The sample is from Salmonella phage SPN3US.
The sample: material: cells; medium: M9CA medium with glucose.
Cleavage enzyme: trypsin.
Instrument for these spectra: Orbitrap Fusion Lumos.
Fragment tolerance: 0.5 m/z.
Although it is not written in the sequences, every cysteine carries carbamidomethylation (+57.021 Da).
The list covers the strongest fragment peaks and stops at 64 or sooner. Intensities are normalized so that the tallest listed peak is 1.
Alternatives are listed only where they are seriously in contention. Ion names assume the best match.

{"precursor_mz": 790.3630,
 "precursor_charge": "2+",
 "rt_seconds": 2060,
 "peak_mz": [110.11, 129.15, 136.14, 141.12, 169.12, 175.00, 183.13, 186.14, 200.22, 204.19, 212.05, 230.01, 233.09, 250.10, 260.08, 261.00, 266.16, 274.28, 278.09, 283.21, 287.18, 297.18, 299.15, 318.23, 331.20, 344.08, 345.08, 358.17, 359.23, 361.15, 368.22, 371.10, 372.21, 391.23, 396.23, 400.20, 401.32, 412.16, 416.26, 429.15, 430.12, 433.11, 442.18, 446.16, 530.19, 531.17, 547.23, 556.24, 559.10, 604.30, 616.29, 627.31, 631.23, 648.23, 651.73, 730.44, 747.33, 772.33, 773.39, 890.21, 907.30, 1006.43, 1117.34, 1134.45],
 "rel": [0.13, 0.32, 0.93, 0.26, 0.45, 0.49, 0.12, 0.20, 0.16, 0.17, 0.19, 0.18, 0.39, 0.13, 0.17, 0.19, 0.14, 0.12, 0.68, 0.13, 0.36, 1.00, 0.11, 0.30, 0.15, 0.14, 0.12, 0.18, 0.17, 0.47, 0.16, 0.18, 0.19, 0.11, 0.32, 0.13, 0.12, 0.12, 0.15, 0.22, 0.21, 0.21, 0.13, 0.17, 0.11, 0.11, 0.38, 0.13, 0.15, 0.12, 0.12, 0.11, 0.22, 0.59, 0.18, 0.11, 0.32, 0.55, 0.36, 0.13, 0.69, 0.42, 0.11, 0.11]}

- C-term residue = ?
  K, lysine.

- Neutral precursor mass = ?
  Neutral mass: 1578.711 Da; formula: (m/z − 1.00728) × 2.

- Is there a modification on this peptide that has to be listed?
  No, none.

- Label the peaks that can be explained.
  129.15 is y1-H2O, 186.14 is y2-H2O, 204.19 is y2, 250.10 is a2, 260.08 is b2-H2O, 261.00 is b2-NH3, 278.09 is b2, 318.23 is y3, 358.17 is b3-NH3, 429.15 is b4-NH3, 433.11 is y4, 446.16 is b4, 530.19 is y5-NH3, 547.23 is y5, 556.24 is b5-H2O, 631.23 is y6-NH3, 648.23 is y6, 651.73 is y12^2, 747.33 is y7, 907.30 is y8, 1006.43 is y9, 1134.45 is y10

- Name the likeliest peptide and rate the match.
  YNPAQVCVTNDNGK
Probability correct: 0.99
Next best: none

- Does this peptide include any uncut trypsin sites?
  No missed sites.